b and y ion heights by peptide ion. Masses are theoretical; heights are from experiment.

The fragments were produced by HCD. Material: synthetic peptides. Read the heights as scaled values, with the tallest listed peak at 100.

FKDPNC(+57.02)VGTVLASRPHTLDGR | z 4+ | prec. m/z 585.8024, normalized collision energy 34
* ion at 175.119, 54 y1
* ion at 232.140, 67 y2
* ion at 276.171, 7 b2
* ion at 381.666, 11 b6 2+
* ion at 391.198, 25 b3
* ion at 460.251, 5 y4
* ion at 519.776, 11 y9 2+
* ion at 555.294, 61 y10 2+
* ion at 611.836, 97 y11 2+
* ion at 661.370, 32 y12 2+
* ion at 711.894, 11 y13 2+
* ion at 740.405, 100 y14 2+
* ion at 762.324, 15 b6
* ion at 795.411, 9 y7
* ion at 861.392, 6 b7
* ion at 869.954, 11 y16 2+
* ion at 1019.461, 9 b9

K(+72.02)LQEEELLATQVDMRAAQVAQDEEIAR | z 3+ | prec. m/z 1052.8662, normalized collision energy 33
* ion at 175.119, 100 y1
* ion at 246.156, 21 y2
* ion at 314.207, 20 b2
* ion at 359.240, 33 y3
* ion at 442.266, 42 b3
* ion at 488.283, 31 y4
* ion at 617.325, 25 y5
* ion at 1229.124, 15 y22 2+
* ion at 1229.612, 21 y11
* ion at 1569.801, 31 b13

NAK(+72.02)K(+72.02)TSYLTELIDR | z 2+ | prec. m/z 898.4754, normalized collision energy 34
* ion at 175.119, 37 y1
* ion at 186.087, 7 b2
* ion at 290.146, 11 y2
* ion at 386.203, 78 b3
* ion at 403.230, 13 y3
* ion at 516.314, 16 y4
* ion at 586.320, 6 b4
* ion at 645.357, 9 y5
* ion at 687.367, 2 b5
* ion at 746.404, 22 y6
* ion at 859.488, 23 y7
* ion at 1022.552, 23 y8
* ion at 1109.584, 45 y9
* ion at 1210.631, 100 y10
* ion at 1393.721, 7 b11
* ion at 1410.747, 59 y11
* ion at 1610.864, 8 y12

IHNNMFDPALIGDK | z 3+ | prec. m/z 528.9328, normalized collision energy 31
* ion at 147.113, 80 y1
* ion at 251.150, 22 b2
* ion at 273.168, 31 y5 2+
* ion at 319.161, 30 y3
* ion at 357.213, 73 y7 2+
* ion at 365.193, 33 b3
* ion at 414.727, 4 y8 2+
* ion at 432.245, 34 y4
* ion at 479.236, 48 b4
* ion at 545.329, 36 y5
* ion at 610.277, 60 b5
* ion at 616.366, 24 y6
* ion at 713.419, 100 y7
* ion at 757.345, 17 b6
* ion at 828.446, 35 y8
* ion at 872.372, 18 b7
* ion at 975.515, 4 y9
* ion at 1040.462, 4 b9

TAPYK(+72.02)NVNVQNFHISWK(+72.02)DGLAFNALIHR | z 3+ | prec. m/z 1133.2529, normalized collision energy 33
* ion at 173.092, 15 b2
* ion at 175.119, 100 y1
* ion at 270.145, 47 b3
* ion at 312.178, 19 y2
* ion at 538.346, 14 y4
* ion at 870.494, 30 y7
* ion at 941.532, 38 y8
* ion at 1111.637, 83 y10
* ion at 1226.664, 52 y11
* ion at 1426.780, 30 y12
* ion at 1612.859, 29 y13
* ion at 1699.891, 50 y14

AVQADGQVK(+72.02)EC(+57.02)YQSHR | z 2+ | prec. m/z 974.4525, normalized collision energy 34
* ion at 171.113, 58 b2
* ion at 175.119, 62 y1
* ion at 299.171, 100 b3
* ion at 312.178, 42 y2
* ion at 370.208, 20 b4
* ion at 399.210, 65 y3
* ion at 485.235, 11 b5
* ion at 527.268, 38 y4
* ion at 542.257, 12 b6
* ion at 670.315, 22 b7
* ion at 690.332, 38 y5
* ion at 769.384, 11 b8
* ion at 818.867, 6 b14 2+
* ion at 938.934, 8 y15 2+
* ion at 969.500, 5 b9
* ion at 1463.670, 22 y11
* ion at 1636.727, 54 b14

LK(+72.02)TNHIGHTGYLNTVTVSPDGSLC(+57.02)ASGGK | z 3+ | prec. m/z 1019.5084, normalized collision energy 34
* ion at 147.113, 14 y1
* ion at 314.207, 51 b2
* ion at 348.188, 46 y4
* ion at 566.299, 47 b10 2+
* ion at 647.831, 65 b11 2+
* ion at 666.357, 29 b5
* ion at 761.394, 100 b13 2+
* ion at 779.441, 24 b6
* ion at 811.918, 40 b14 2+
* ion at 1074.569, 28 b9
* ion at 1294.654, 33 b11
* ion at 1407.738, 28 b12

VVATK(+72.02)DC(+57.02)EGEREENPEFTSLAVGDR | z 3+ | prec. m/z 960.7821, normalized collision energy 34
* ion at 175.119, 100 y1
* ion at 199.144, 62 b2
* ion at 270.181, 26 b3
* ion at 517.273, 21 y5
* ion at 630.357, 17 y6
* ion at 653.325, 19 y12 2+
* ion at 717.389, 26 y7
* ion at 818.437, 45 y8
* ion at 953.451, 20 y17 2+
* ion at 965.505, 48 y9
* ion at 1191.600, 38 y11

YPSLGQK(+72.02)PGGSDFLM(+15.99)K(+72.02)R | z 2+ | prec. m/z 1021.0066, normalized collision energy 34
* ion at 175.119, 44 y1
* ion at 261.123, 13 b2
* ion at 348.155, 20 b3
* ion at 375.235, 8 y2
* ion at 461.239, 6 b4
* ion at 598.292, 6 y10 2+
* ion at 646.320, 16 b6
* ion at 782.423, 16 y5
* ion at 846.436, 14 b7
* ion at 847.433, 6 y14 2+
* ion at 1098.525, 9 y9
* ion at 1195.578, 100 y10
* ion at 1395.694, 12 y11
* ion at 1580.774, 11 y13